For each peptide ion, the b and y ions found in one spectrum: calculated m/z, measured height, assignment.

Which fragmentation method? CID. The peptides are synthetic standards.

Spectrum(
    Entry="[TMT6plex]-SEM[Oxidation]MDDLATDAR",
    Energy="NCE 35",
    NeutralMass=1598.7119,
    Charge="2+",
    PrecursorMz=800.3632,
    masses=[246.1561,317.2022,361.1830,446.2448,462.2307,533.2678,577.7444,593.2802,646.3519,724.3207,761.3788,839.3477,876.4058,954.3746,1007.4462,1067.4586,1138.4957,1154.4817,1239.5435,1283.5242,1354.5704,1425.6075],
    heights=[0.61,0.04,0.03,0.14,0.02,0.05,0.01,0.04,0.94,0.18,0.55,0.33,0.04,0.64,0.05,0.07,0.07,0.11,0.04,0.02,1.00,0.05],
    ion=["y2","b1","y3","b2","y4","y5","y10^2","b3","y6","b4","y7","b5","y8","b6","y9","b7","b8","y10","b9","y11","b10","b11"]
)

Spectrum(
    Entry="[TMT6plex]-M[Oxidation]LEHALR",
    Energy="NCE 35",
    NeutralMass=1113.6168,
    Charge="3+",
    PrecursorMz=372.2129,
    masses=[175.1190,248.6532,288.2030,313.1745,359.2401,369.7165,377.2056,378.6992,414.2178,470.7598,490.2897,496.2990,619.3323,625.3416],
    heights=[0.13,1.00,0.30,0.06,0.95,0.01,0.16,0.59,0.21,0.08,0.41,0.70,0.36,0.03],
    ion=["y1","y4^2","y2","y5^2","y3","y6^2","b1","b4^2","b5^2","b6^2","b2","y4","b3","y5"]
)

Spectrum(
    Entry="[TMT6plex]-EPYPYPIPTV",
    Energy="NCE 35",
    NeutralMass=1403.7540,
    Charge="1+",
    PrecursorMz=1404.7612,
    masses=[456.2656,526.3235,619.3289,716.3817,786.4396,879.4450,949.5029,976.4977,1046.5557,1089.5818,1186.6345,1287.6823],
    heights=[0.02,0.06,0.21,0.03,0.19,0.49,0.02,0.07,0.47,1.00,0.01,0.13],
    ion=["b2","y5","b3","b4","y7","b5","y8","b6","y9","b7","b8","b9"]
)

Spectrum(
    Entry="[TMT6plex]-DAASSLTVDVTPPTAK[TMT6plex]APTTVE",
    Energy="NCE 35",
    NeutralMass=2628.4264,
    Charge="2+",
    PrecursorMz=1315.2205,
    masses=[416.2343,487.2714,546.2770,574.3034,661.3354,670.8848,774.4195,875.4672,974.5720,985.0564,1007.0671,1028.5724,1042.5856,1045.6091,1072.0884,1089.5625,1141.6359,1146.6567,1188.6310,1192.1597,1241.6938,1243.7096,1289.6786,1340.7623,1386.7314,1441.8099,1540.8784,1584.8318,1655.9053,1754.9738,1856.0215,1969.1055],
    heights=[0.03,0.05,0.03,0.06,0.09,0.01,0.15,0.18,0.25,0.02,0.18,0.03,0.33,0.08,0.02,0.61,0.02,0.05,0.45,0.06,0.12,0.08,0.67,1.00,0.02,0.34,0.23,0.02,0.24,0.05,0.08,0.01],
    ion=["b2","b3","y5","b4","b5","y11^2","b6","b7","y7","y17^2","b16^2","y18^2","b17^2","y8","y19^2","b9","b19^2","y9","b10","b20^2","b21^2","y10","b11","y11","b12","y12","y13","b14","y14","y15","y16","y17"]
)

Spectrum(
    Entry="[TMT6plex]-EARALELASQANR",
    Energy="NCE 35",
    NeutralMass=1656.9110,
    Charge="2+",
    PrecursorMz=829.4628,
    masses=[359.2128,360.1990,542.3217,575.2896,585.8376,586.3510,614.8415,646.3267,650.3600,657.3881,685.3855,742.4069,759.4108,770.4722,888.4534,899.5148,1001.5374,1012.5989,1072.5746,1083.6360,1170.6680,1298.7266,1299.7128,1369.7637,1483.8066],
    heights=[0.05,0.02,0.02,0.03,0.02,0.05,0.02,0.02,1.00,0.01,0.04,0.21,0.21,0.05,0.03,0.16,0.02,0.02,0.10,0.03,0.01,0.03,0.05,0.02,0.10],
    ion=["b1","y3","b8^2","y5","b9^2","b3","y11^2","y6","y12^2","b4","b11^2","b12^2","y7","b5","y8","b6","y9","b7","y10","b8","b9","b10","y12","b11","b12"]
)

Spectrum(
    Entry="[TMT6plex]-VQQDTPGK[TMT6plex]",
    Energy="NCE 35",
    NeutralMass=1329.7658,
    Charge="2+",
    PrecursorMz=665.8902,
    masses=[316.2025,329.2386,376.2757,433.2972,457.2972,530.3500,585.3558,631.3976,700.3827,746.4246,801.4304,874.4832,955.5046,1002.5417],
    heights=[0.02,0.23,0.08,0.10,0.12,0.45,0.14,0.88,1.00,0.12,0.21,0.09,0.02,0.16],
    ion=["y4^2","b1","y1","y2","b2","y3","b3","y4","b4","y5","b5","y6","b7","y7"]
)

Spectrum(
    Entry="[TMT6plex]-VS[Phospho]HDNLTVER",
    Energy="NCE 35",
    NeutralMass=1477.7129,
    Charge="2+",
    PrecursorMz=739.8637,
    masses=[304.1616,329.2386,403.2299,423.7194,431.6865,488.2285,496.2370,504.2776,538.7524,588.2866,617.3617,633.2959,652.8079,731.4046,748.3228,846.4316,862.3658,975.4498,983.4905,1076.4976,1150.4889,1175.5659,1304.6085],
    heights=[0.05,0.27,0.05,0.01,0.03,0.04,0.10,0.14,0.07,0.02,0.18,0.05,0.07,1.00,0.26,0.18,0.04,0.08,0.89,0.02,0.11,0.01,0.17],
    ion=["y2","b1","y3","y7^2","b5^2","b6^2","b2","y4","b7^2","b8^2","y5","b3","b9^2","y6","b4","y7","b5","b6","y8","b7","y9","b8","b9"]
)

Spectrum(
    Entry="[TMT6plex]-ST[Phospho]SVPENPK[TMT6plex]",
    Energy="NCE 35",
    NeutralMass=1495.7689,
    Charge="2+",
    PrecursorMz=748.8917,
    masses=[317.2022,376.2757,473.3285,498.2162,585.2483,587.3714,684.3167,716.4140,813.4668,910.4120,912.5352,999.5672,1024.4550],
    heights=[0.03,0.05,0.28,0.17,0.03,0.15,0.42,0.08,1.00,0.06,0.10,0.46,0.11],
    ion=["b1","y1","y2","b2","b3","y3","b4","y4","y5","b6","y6","y7","b7"]
)

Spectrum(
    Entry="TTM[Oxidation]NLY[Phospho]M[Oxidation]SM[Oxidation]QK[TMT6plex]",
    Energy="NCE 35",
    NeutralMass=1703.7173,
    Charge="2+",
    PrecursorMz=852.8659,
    masses=[376.2757,464.1810,504.3343,577.2650,621.2791,651.3697,678.3005,738.4017,751.8182,802.3421,820.2947,885.4371,967.3301,1054.3621,1128.4668,1201.3975,1241.5509,1329.4561,1355.5938],
    heights=[0.19,0.04,0.10,0.13,0.02,0.08,0.07,0.21,0.43,0.15,1.00,0.29,0.05,0.02,0.52,0.04,0.12,0.07,0.14],
    ion=["y1","b4","y2","b5","y7^2","y3","y8^2","y4","y9^2","y10^2","b6","y5","b7","b8","y6","b9","y7","b10","y8"]
)

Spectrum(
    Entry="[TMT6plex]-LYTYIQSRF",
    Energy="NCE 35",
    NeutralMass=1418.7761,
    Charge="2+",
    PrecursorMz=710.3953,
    masses=[322.1874,343.2543,409.2194,457.7402,506.3176,537.2780,539.2719,607.3653,627.8558,650.3621,770.4286,813.4254,883.5127,914.4730,1011.5712,1077.5364,1098.6033],
    heights=[0.03,0.57,0.08,0.01,0.48,0.13,0.01,0.34,0.68,0.19,0.79,0.27,0.71,0.66,0.45,1.00,0.13],
    ion=["y2","b1","y3","y7^2","b2","y4","y8^2","b3","b8^2","y5","b4","y6","b5","y7","b6","y8","b7"]
)